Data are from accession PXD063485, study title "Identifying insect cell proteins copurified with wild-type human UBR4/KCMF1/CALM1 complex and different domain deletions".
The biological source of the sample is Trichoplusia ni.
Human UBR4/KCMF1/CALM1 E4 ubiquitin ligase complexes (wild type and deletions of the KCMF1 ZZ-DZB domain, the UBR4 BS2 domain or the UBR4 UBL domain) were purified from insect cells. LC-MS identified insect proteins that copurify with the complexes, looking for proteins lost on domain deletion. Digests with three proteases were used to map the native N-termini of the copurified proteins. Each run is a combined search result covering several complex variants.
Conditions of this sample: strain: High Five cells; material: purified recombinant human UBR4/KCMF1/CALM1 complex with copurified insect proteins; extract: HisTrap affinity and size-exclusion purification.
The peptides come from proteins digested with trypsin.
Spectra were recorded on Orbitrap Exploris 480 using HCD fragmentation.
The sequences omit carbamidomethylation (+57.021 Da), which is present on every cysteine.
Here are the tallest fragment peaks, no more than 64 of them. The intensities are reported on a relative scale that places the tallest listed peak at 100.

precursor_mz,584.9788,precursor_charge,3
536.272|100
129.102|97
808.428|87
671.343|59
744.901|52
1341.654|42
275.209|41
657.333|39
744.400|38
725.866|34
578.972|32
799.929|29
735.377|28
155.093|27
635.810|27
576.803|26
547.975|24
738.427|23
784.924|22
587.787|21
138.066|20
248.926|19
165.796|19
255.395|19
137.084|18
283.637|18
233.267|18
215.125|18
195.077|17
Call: HQYRLTSETGPAHKK
ID confidence: very likely, 90%
Alternative assignments: none
Calculated monoisotopic mass: 1751.9067 Da; Explained intensity: 52%; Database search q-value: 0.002; Protein: Double-stranded RNA-binding protein Staufen homolog 2 (LOC113496517, A0A7E5VTG6); Location: 216-230; Organism: Trichoplusia ni
Matched peaks: y(2) +KK (275.209), y(7) (738.427), y(13)^2 (744.400), y(14)^2 +Q (808.428), b(11)^2 (635.810), b(12) +A (1341.654), b(12)^2 (671.343), y(1)-H2O (129.102), y(14)-NH3^2 (799.929), precursor-H2O^3 (578.972), y(13)^2+i (744.901)